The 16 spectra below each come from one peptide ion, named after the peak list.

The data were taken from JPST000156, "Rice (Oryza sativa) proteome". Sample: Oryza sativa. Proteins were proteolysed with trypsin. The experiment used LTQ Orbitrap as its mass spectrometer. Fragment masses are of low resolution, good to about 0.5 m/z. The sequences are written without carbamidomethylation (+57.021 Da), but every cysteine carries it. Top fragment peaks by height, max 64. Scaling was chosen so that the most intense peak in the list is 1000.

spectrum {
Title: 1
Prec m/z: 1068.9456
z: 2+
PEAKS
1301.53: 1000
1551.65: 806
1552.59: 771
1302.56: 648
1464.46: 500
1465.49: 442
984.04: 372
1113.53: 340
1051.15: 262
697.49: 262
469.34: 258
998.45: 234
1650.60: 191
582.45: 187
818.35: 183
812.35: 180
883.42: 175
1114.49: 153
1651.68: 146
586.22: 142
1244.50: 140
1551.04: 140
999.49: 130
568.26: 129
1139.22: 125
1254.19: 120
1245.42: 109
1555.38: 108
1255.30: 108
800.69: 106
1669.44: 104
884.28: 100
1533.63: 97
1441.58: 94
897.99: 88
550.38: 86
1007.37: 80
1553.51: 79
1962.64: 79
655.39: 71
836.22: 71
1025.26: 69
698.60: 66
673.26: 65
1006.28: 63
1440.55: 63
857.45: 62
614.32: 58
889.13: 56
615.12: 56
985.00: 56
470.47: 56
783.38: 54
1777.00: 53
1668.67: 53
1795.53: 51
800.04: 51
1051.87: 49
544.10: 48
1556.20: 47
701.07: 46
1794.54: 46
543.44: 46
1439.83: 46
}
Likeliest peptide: GIGDGSVSYGMDDADDIYMR
Estimated probability: 99%
Other candidates: none
Monoisotopic mass: 2135.8776 Da
Precursor mass error: -0.4 ppm
Intensity explained: 80%
Bond coverage: 15 of 19
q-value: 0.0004
Protein: Os12g0605400 protein (LOC_Os12g41220, Q2QMG7)
Location: 28-47
Organism: Oryza sativa
Fragment ions:
m/z 1301.53: y11
m/z 1551.65: y13
m/z 1552.59: y13 iso1
m/z 1302.56: y11 iso1
m/z 1464.46: y12
m/z 1465.49: y12 iso1
m/z 984.04: y18^2
m/z 1113.53: y9
m/z 697.49: y5
m/z 469.34: y3
m/z 998.45: y8
m/z 1650.60: y14
m/z 582.45: y4
m/z 818.35: b9-H2O
m/z 812.35: y6
m/z 883.42: y7
m/z 1114.49: y9 iso1
m/z 1651.68: y14 iso1
m/z 586.22: b7
m/z 1244.50: y10
m/z 999.49: y8 iso1
m/z 568.26: b7-H2O
m/z 1245.42: y10 iso1
m/z 1555.38: b16
m/z 884.28: y7 iso1
m/z 1533.63: y13-H2O
m/z 897.99: y16^2
m/z 1962.64: b19
m/z 655.39: b8-H2O
m/z 836.22: b9
m/z 698.60: y5 iso1
m/z 673.26: b8
m/z 1006.28: b11-H2O
m/z 1440.55: b15
m/z 889.13: y16-H2O^2
m/z 470.47: y3 iso1
m/z 1668.67: b17
m/z 1556.20: b16 iso1

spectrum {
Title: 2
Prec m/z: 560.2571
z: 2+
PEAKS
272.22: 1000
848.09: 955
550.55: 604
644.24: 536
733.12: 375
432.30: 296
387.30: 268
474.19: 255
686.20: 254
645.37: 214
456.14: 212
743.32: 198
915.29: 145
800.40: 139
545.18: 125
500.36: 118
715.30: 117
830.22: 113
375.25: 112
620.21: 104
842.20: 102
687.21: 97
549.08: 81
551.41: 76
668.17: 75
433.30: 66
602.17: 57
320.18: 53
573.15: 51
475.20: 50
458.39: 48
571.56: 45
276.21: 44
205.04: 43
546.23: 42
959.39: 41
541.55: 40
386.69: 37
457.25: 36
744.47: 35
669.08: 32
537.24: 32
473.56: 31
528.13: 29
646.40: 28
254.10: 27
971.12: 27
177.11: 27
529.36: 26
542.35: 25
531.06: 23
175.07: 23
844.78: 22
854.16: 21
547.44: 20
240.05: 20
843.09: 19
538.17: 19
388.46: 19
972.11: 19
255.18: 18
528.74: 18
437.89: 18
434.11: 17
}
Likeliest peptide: GFDGGDAIDPR
Estimated probability: 99%
Other candidates: none
Monoisotopic mass: 1118.4993 Da
Precursor mass error: +0.4 ppm
Intensity explained: 57%
Bond coverage: 9 of 10
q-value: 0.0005
Protein: Glutamate dehydrogenase 1, mitochondrial (GDH1, Q852M0)
Location: 265-275
Organism: Oryza sativa
Fragment ions:
m/z 272.22: y2
m/z 848.09: b9
m/z 733.12: b8
m/z 387.30: y3
m/z 686.20: y6
m/z 743.32: y7
m/z 915.29: y9
m/z 800.40: y8
m/z 500.36: y4
m/z 715.30: b8-H2O
m/z 830.22: b9-H2O
m/z 620.21: b7
m/z 687.21: y6 iso1
m/z 549.08: b6
m/z 668.17: y6-H2O
m/z 602.17: b7-H2O
m/z 320.18: b3
m/z 458.39: y9^2
m/z 205.04: b2
m/z 744.47: y7 iso1
m/z 669.08: y6-H2O iso1
m/z 254.10: y2-H2O
m/z 177.11: a2
m/z 531.06: b6-H2O
m/z 175.07: y1
m/z 388.46: y3 iso1

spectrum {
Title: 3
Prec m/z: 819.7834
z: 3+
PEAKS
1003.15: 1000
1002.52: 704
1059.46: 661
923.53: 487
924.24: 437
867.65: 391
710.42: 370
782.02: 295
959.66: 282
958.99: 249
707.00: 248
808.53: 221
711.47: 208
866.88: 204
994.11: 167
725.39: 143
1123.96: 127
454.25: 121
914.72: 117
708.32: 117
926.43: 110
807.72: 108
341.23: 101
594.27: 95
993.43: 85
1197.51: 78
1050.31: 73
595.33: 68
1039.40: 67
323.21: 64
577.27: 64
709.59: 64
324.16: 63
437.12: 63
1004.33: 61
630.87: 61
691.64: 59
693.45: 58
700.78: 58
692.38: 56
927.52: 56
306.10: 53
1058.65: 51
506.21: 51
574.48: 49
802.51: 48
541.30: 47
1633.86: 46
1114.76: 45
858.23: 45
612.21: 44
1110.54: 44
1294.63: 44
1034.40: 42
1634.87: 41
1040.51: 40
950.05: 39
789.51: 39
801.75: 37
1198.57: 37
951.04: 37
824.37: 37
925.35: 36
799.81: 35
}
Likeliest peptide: NPEISALVPILLSALTDPNNHTK
Estimated probability: 99%
Other candidates: none
Monoisotopic mass: 2456.3275 Da
Precursor mass error: +0.4 ppm
Intensity explained: 50%
Bond coverage: 14 of 22
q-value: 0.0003
Fragment ions:
m/z 1002.52: y19^2
m/z 1059.46: y20^2
m/z 710.42: y6
m/z 782.02: y22^3
m/z 958.99: y18^2
m/z 711.47: y6 iso1
m/z 866.88: y16^2
m/z 725.39: b7
m/z 1123.96: y21^2
m/z 454.25: b4
m/z 914.72: y17-H2O^2 or b18-NH3^2
m/z 708.32: b7-NH3
m/z 926.43: y8
m/z 341.23: b3
m/z 594.27: b6-H2O
m/z 1197.51: y11
m/z 1039.40: y9
m/z 323.21: b3-H2O
m/z 437.12: b4-NH3
m/z 630.87: b12^2
m/z 692.38: y6-H2O
m/z 927.52: y8 iso1
m/z 574.48: b11^2
m/z 541.30: b5
m/z 1633.86: y15
m/z 1114.76: y21-H2O^2
m/z 612.21: b6
m/z 1110.54: y10
m/z 1634.87: y15 iso1
m/z 1040.51: y9 iso1
m/z 950.05: y18-H2O^2
m/z 1198.57: y11 iso1
m/z 824.37: b8

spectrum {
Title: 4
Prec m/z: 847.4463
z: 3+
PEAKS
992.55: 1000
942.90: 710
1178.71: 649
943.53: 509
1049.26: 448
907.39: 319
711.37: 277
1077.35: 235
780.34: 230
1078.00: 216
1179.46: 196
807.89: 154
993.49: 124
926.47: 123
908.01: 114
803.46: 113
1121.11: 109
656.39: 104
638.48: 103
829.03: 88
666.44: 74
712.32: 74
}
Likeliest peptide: ALDSGIVAQAALDVFTKEPPAPDSK
Estimated probability: 90%
Other candidates: none
Monoisotopic mass: 2539.3170 Da
Precursor mass error: +0.0 ppm
Intensity explained: 72%
Bond coverage: 9 of 24
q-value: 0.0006
Fragment ions:
m/z 992.55: y19^2
m/z 942.90: y18^2
m/z 1178.71: y23^2
m/z 1049.26: y20^2
m/z 907.39: y17^2
m/z 711.37: y7
m/z 1077.35: y21^2
m/z 807.89: y15^2
m/z 926.47: b10
m/z 1121.11: y22^2
m/z 656.39: b7
m/z 638.48: b7-H2O
m/z 712.32: y7 iso1

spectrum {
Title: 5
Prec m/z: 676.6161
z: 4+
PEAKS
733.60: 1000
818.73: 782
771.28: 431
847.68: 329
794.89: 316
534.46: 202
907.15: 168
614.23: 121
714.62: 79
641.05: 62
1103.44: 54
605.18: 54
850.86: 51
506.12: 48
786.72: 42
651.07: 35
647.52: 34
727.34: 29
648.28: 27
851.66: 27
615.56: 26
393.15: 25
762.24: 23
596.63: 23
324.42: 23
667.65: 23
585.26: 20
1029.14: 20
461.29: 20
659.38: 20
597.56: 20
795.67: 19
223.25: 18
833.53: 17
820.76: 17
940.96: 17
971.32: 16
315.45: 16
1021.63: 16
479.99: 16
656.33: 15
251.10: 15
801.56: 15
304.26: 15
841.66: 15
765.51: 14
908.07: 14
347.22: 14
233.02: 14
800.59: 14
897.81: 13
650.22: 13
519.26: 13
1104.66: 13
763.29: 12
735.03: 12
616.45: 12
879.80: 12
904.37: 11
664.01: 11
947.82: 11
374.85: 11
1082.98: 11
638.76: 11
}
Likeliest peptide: YSAAIGVTKPDYHAAIVLADKGDTVK
Estimated probability: 99%
Other candidates: none
Monoisotopic mass: 2702.4279 Da
Precursor mass error: +2.7 ppm
Intensity explained: 78%
Bond coverage: 11 of 25
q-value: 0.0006
Protein: Mitochondrial outer membrane protein porin 5 (VDAC5, Q84P97)
Location: 159-184
Organism: Oryza sativa
Fragment ions:
m/z 733.60: y21^3
m/z 818.73: y24^3
m/z 771.28: y22^3
m/z 847.68: y25^3
m/z 794.89: y23^3
m/z 534.46: y15^3
m/z 907.15: y17^2
m/z 714.62: y20^3
m/z 1103.44: b11
m/z 605.18: y17^3
m/z 506.12: b5
m/z 651.07: y13^2
m/z 393.15: b4
m/z 762.24: y7
m/z 1029.14: b20^2

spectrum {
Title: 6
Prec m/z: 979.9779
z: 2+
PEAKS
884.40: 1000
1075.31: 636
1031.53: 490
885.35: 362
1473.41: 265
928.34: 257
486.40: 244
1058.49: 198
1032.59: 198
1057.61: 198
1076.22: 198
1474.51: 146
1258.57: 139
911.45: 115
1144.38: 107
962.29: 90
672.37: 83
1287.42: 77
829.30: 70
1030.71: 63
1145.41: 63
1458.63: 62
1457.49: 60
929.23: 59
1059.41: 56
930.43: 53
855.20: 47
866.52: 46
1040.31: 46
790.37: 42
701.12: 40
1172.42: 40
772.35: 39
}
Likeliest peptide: SDVEAAQNLFPDWPLEK
Estimated probability: 99%
Other candidates: none
Monoisotopic mass: 1957.9422 Da
Precursor mass error: -0.5 ppm
Intensity explained: 90%
Bond coverage: 9 of 16
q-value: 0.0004
Fragment ions:
m/z 884.40: y7
m/z 1075.31: b10
m/z 1031.53: y8
m/z 885.35: y7 iso1
m/z 1473.41: b13
m/z 928.34: b9
m/z 486.40: y4
m/z 1058.49: b10-NH3
m/z 1032.59: y8 iso1
m/z 1076.22: b10 iso1
m/z 1474.51: b13 iso1
m/z 1258.57: y10
m/z 911.45: b9-NH3
m/z 1144.38: y9
m/z 672.37: y5
m/z 1287.42: b12
m/z 829.30: y14^2
m/z 1145.41: y9 iso1
m/z 1458.63: y12 iso1
m/z 1457.49: y12
m/z 929.23: b9 iso1
m/z 1059.41: b10-NH3 iso1
m/z 866.52: y7-H2O
m/z 701.12: b7
m/z 1172.42: b11

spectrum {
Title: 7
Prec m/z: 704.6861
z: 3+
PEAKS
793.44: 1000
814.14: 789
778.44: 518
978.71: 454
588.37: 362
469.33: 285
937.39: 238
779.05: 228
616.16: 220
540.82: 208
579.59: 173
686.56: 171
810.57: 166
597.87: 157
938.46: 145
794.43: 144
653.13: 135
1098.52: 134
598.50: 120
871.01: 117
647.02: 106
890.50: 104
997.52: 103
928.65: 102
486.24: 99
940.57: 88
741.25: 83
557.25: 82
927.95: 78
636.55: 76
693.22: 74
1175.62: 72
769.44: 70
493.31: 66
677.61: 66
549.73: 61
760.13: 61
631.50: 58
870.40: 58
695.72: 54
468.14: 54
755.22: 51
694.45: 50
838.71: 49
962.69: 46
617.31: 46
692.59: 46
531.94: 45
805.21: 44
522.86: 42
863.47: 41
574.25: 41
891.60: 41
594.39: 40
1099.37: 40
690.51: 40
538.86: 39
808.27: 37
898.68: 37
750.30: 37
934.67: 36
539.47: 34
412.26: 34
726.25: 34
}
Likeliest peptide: GVTDLAPGDHVLPVFTGECK
Estimated probability: 99%
Other candidates: none
Monoisotopic mass: 2111.0357 Da
Precursor mass error: +0.3 ppm
Intensity explained: 48%
Bond coverage: 10 of 19
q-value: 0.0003
Protein: Alcohol dehydrogenase 1 (ADH1, Q2R8Z5)
Location: 81-100
Organism: Oryza sativa
Fragment ions:
m/z 814.14: y15^2
m/z 778.44: y14^2
m/z 978.71: y18^2
m/z 588.37: b12^2
m/z 469.33: y8^2
m/z 937.39: y8
m/z 579.59: b12-H2O^2
m/z 686.56: b14^2
m/z 810.57: b16^2
m/z 938.46: y8 iso1
m/z 486.24: b5
m/z 741.25: y6
m/z 557.25: b6
m/z 927.95: y17^2
m/z 1175.62: b12
m/z 493.31: y4
m/z 760.13: b15^2
m/z 870.40: y16^2
m/z 531.94: b11^2
m/z 594.39: y5

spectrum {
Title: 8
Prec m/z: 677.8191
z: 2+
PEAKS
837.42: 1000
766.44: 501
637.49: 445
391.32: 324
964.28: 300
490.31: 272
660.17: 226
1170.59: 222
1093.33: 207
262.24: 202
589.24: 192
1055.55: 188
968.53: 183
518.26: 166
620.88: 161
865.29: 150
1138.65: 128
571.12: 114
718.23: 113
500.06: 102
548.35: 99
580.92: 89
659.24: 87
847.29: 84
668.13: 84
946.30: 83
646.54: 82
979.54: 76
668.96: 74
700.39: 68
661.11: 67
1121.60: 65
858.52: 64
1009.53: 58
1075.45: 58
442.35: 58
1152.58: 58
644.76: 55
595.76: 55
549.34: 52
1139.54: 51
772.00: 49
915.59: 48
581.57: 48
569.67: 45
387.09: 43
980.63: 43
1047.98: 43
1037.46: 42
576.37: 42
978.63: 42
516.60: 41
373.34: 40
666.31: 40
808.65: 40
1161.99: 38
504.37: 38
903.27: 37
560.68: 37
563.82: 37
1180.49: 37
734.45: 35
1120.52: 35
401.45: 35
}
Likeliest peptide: LADSMAEFVESR
Estimated probability: 99%
Other candidates: none
Monoisotopic mass: 1353.6235 Da
Precursor mass error: +0.1 ppm
Intensity explained: 64%
Bond coverage: 10 of 11
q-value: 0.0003
Fragment ions:
m/z 837.42: y7
m/z 766.44: y6
m/z 637.49: y5
m/z 391.32: y3
m/z 964.28: b9
m/z 490.31: y4
m/z 1170.59: y10
m/z 1093.33: b10
m/z 262.24: y2
m/z 589.24: b6
m/z 1055.55: y9
m/z 968.53: y8
m/z 518.26: b5
m/z 865.29: b8
m/z 718.23: b7
m/z 847.29: b8-H2O
m/z 700.39: b7-H2O
m/z 1075.45: b10-H2O
m/z 387.09: b4
m/z 1037.46: y9-H2O
m/z 373.34: y3-H2O
m/z 1180.49: b11

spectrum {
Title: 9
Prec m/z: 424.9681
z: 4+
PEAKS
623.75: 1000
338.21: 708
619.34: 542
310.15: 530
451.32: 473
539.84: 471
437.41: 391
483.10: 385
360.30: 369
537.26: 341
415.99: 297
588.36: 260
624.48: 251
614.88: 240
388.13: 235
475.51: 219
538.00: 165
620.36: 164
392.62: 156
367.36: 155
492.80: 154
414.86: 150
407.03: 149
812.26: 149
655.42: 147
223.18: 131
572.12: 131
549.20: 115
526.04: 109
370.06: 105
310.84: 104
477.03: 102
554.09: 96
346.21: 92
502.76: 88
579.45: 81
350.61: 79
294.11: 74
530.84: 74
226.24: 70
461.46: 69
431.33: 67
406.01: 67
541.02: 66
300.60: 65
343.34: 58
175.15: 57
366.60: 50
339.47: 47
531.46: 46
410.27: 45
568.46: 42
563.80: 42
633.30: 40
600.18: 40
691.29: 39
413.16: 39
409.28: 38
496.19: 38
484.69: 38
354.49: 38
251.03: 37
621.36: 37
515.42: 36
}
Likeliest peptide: SYHPDIVHEPAIYR
Estimated probability: 99%
Other candidates: none
Monoisotopic mass: 1695.8369 Da
Precursor mass error: +3.8 ppm
Intensity explained: 71%
Bond coverage: 12 of 13
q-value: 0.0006
Protein: Cyanate hydratase (CYN, Q9FWK4)
Location: 81-94
Organism: Oryza sativa
Fragment ions:
m/z 623.75: b11^2
m/z 338.21: y2
m/z 619.34: y5
m/z 310.15: y5^2
m/z 451.32: y3
m/z 539.84: b9^2
m/z 437.41: y11^3
m/z 483.10: y12^3
m/z 360.30: b9^3 or a3
m/z 537.26: y13^3
m/z 588.36: b10^2
m/z 614.88: b11-H2O^2
m/z 388.13: b3
m/z 475.51: b8^2
m/z 620.36: y5 iso1
m/z 492.80: y8^2
m/z 407.03: b7^2
m/z 812.26: b7
m/z 655.42: y11^2
m/z 223.18: a2
m/z 549.20: y9^2
m/z 370.06: b3-H2O
m/z 579.45: b10-H2O^2
m/z 226.24: y3^2
m/z 300.60: b5^2
m/z 175.15: y1
m/z 600.18: b5
m/z 251.03: b2

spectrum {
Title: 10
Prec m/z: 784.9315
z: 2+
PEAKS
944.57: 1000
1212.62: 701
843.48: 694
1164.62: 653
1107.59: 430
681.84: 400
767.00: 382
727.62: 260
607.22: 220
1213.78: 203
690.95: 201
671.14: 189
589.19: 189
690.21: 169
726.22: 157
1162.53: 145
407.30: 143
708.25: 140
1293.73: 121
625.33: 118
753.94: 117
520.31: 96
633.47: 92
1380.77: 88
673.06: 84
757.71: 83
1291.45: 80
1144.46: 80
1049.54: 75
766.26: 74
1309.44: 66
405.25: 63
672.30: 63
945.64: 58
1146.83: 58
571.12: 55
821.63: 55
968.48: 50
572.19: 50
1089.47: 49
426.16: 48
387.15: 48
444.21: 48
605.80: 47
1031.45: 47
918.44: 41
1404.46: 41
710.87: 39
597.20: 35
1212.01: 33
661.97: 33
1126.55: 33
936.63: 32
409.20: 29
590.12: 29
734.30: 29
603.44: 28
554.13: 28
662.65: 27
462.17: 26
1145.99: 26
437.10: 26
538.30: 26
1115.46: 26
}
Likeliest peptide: TSSEGYTPILLFLK
Estimated probability: 99%
Other candidates: none
Monoisotopic mass: 1567.8498 Da
Precursor mass error: -0.8 ppm
Intensity explained: 59%
Bond coverage: 9 of 13
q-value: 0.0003
Fragment ions:
m/z 944.57: y8
m/z 843.48: y7
m/z 1164.62: y10
m/z 1107.59: y9
m/z 681.84: y12-H2O^2
m/z 607.22: b6-H2O
m/z 690.95: y12^2
m/z 726.22: b7
m/z 1162.53: b11
m/z 407.30: y3
m/z 708.25: b7-H2O
m/z 1293.73: y11
m/z 625.33: b6
m/z 520.31: y4
m/z 633.47: y5
m/z 1380.77: y12
m/z 1144.46: b11-H2O
m/z 1049.54: b10
m/z 405.25: b4
m/z 945.64: y8 iso1
m/z 387.15: b4-H2O
m/z 444.21: b5-H2O
m/z 1031.45: b10-H2O
m/z 918.44: b9-H2O
m/z 597.20: a6
m/z 462.17: b5

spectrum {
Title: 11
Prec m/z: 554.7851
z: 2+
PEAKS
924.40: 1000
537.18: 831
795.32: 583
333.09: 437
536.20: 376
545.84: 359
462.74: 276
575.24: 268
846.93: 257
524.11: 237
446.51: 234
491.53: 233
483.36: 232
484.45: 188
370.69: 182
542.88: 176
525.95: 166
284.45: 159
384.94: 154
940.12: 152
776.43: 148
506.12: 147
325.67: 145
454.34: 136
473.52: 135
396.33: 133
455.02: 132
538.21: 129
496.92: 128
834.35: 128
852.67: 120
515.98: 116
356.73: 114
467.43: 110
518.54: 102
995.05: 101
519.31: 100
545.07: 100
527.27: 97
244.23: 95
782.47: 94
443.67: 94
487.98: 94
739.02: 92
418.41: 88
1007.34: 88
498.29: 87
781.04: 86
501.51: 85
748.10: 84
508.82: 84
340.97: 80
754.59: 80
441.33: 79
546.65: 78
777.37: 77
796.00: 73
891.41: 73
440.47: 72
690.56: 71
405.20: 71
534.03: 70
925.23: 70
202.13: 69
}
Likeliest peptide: IAEGYELASR
Estimated probability: 99%
Other candidates: none
Monoisotopic mass: 1107.5560 Da
Precursor mass error: -0.4 ppm
Intensity explained: 30%
Bond coverage: 5 of 9
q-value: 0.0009
Fragment ions:
m/z 924.40: y8
m/z 795.32: y7
m/z 333.09: y3
m/z 545.84: precursor-H2O^2
m/z 462.74: y8^2
m/z 575.24: y5
m/z 776.43: b7
m/z 498.29: y9^2
m/z 925.23: y8 iso1

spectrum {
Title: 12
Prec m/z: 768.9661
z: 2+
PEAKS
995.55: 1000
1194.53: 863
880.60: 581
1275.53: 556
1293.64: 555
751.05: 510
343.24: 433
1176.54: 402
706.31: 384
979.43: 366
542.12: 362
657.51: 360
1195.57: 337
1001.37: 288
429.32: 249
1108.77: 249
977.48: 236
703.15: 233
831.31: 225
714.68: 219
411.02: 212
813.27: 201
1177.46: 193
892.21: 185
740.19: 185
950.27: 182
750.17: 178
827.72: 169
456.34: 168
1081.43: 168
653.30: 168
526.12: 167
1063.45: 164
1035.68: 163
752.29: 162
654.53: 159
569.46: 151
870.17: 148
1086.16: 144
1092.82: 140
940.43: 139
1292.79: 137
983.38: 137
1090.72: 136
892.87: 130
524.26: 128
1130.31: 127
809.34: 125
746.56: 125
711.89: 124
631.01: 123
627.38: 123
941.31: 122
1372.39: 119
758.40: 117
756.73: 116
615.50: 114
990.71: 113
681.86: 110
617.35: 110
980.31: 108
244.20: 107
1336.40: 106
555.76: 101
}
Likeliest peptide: LDLSLDTPIIIVPK
Estimated probability: 99%
Other candidates: none
Monoisotopic mass: 1535.9174 Da
Precursor mass error: +0.1 ppm
Intensity explained: 41%
Bond coverage: 8 of 13
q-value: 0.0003
Fragment ions:
m/z 995.55: y9
m/z 1194.53: b11
m/z 880.60: y8
m/z 1293.64: b12
m/z 343.24: y3
m/z 542.12: b5
m/z 657.51: b6
m/z 429.32: b4
m/z 1108.77: y10
m/z 977.48: y9-H2O
m/z 456.34: y4
m/z 1081.43: b10
m/z 1063.45: b10-H2O
m/z 569.46: y5
m/z 1090.72: y10-H2O
m/z 524.26: b5-H2O
m/z 758.40: b7
m/z 244.20: y2

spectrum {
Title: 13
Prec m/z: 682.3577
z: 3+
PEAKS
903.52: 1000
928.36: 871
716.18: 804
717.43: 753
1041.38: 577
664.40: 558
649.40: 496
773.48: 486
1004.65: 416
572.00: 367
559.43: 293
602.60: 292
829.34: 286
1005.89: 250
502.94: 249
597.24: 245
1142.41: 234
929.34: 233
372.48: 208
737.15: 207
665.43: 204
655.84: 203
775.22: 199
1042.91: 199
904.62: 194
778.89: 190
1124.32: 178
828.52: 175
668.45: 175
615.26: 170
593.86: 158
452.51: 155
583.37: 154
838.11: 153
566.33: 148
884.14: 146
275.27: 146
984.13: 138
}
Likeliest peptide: (pyro)-QFLKDPSEITWDIVDKK
Estimated probability: 99%
Other candidates: none
Monoisotopic mass: 2044.0517 Da
Precursor mass error: -0.2 ppm
Intensity explained: 68%
Bond coverage: 9 of 16
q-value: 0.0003
Fragment ions:
m/z 903.52: y7
m/z 928.36: b8
m/z 716.18: y12^2
m/z 717.43: y6
m/z 1041.38: b9
m/z 773.48: y13^2
m/z 1004.65: y8
m/z 572.00: b10^2
m/z 559.43: y9^2
m/z 602.60: y5
m/z 502.94: y8^2
m/z 597.24: b5-H2O
m/z 1142.41: b10
m/z 929.34: b8 iso1
m/z 655.84: b11-H2O^2
m/z 904.62: y7 iso1
m/z 778.89: b13^2
m/z 828.52: b14^2 or y14-H2O^2
m/z 615.26: b5
m/z 452.51: y7^2
m/z 275.27: y2

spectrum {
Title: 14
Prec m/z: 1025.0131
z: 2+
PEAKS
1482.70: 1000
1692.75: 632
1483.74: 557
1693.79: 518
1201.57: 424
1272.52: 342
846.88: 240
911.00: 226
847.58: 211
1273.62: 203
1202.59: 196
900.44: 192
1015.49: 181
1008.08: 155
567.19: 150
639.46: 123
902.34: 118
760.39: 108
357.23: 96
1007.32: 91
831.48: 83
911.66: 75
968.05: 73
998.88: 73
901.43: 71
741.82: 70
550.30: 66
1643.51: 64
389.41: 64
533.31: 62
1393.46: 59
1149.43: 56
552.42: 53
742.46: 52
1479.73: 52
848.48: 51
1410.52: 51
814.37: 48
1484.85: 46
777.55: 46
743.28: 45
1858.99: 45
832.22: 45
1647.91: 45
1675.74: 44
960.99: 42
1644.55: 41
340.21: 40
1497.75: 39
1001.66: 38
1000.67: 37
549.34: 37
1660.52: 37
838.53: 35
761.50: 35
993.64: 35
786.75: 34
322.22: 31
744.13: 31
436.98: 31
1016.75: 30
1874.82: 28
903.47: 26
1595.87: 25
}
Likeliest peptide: NNQPLPLAWDNFSYTLR
Estimated probability: 99%
Other candidates: none
Monoisotopic mass: 2048.0116 Da
Precursor mass error: +0.0 ppm
Intensity explained: 78%
Bond coverage: 13 of 16
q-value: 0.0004
Protein: Outer envelope pore protein 21, chloroplastic (OEP21, Q6K965)
Location: 79-95
Organism: Oryza sativa
Fragment ions:
m/z 1482.70: y12
m/z 1692.75: y14
m/z 1483.74: y12 iso1
m/z 1693.79: y14 iso1
m/z 1201.57: y9
m/z 1272.52: y10
m/z 846.88: y14^2
m/z 911.00: y15^2
m/z 1273.62: y10 iso1
m/z 1202.59: y9 iso1
m/z 900.44: y7
m/z 1015.49: y8
m/z 567.19: b5
m/z 639.46: y5
m/z 760.39: b7-NH3
m/z 357.23: b3
m/z 831.48: b8-NH3
m/z 968.05: y16^2
m/z 901.43: y7 iso1
m/z 741.82: y12^2
m/z 550.30: b5-NH3
m/z 389.41: y3
m/z 1149.43: b10
m/z 552.42: y4
m/z 1479.73: b13-H2O
m/z 1410.52: b12
m/z 777.55: b7
m/z 1675.74: y14-NH3
m/z 340.21: b3-NH3
m/z 1497.75: b13
m/z 549.34: b5-H2O
m/z 761.50: b7-NH3 iso1
m/z 436.98: b4-NH3
m/z 1874.82: b16
m/z 1595.87: y13

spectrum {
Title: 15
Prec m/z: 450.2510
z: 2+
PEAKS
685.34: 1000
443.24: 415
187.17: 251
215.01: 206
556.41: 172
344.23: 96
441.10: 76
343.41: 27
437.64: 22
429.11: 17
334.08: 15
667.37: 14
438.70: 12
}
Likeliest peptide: TIEIPNGR
Estimated probability: 90%
Other candidates: none
Monoisotopic mass: 898.4872 Da
Precursor mass error: +0.2 ppm
Intensity explained: 97%
Bond coverage: 3 of 7
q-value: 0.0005
Protein: K Homology domain-containing protein (OsJ_05944, B9F4C9)
Location: 121-128
Organism: Oryza sativa
Fragment ions:
m/z 685.34: y6
m/z 443.24: y4
m/z 187.17: a2
m/z 215.01: b2
m/z 556.41: y5
m/z 344.23: b3
m/z 441.10: precursor-H2O^2
m/z 343.41: y6^2
m/z 667.37: y6-H2O

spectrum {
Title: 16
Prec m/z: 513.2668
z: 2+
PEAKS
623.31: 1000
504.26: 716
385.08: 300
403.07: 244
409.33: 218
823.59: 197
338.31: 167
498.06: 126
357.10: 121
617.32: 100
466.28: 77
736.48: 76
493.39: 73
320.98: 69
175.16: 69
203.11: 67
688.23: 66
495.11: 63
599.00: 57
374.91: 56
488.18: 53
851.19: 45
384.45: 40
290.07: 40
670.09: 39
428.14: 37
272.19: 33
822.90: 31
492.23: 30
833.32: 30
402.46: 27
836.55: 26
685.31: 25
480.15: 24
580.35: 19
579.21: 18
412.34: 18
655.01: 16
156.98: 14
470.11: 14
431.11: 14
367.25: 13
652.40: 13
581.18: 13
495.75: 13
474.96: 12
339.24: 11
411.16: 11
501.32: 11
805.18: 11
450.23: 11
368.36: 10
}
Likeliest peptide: SDSIITAYR
Estimated probability: 99%
Other candidates: none
Monoisotopic mass: 1024.5189 Da
Precursor mass error: +0.1 ppm
Intensity explained: 73%
Bond coverage: 5 of 8
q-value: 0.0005
Protein: Pyruvate dehydrogenase E1 component subunit alpha-1, mitochondrial (Os02g0739600, Q6Z5N4)
Location: 110-118
Organism: Oryza sativa
Fragment ions:
m/z 623.31: y5
m/z 504.26: precursor-H2O^2
m/z 385.08: b4-H2O
m/z 403.07: b4
m/z 409.33: y3
m/z 823.59: y7
m/z 338.31: y2
m/z 617.32: b6
m/z 736.48: y6
m/z 493.39: y4-NH3
m/z 203.11: b2
m/z 688.23: b7
m/z 290.07: b3
m/z 272.19: b3-H2O
m/z 492.23: y4-H2O
m/z 833.32: b8-H2O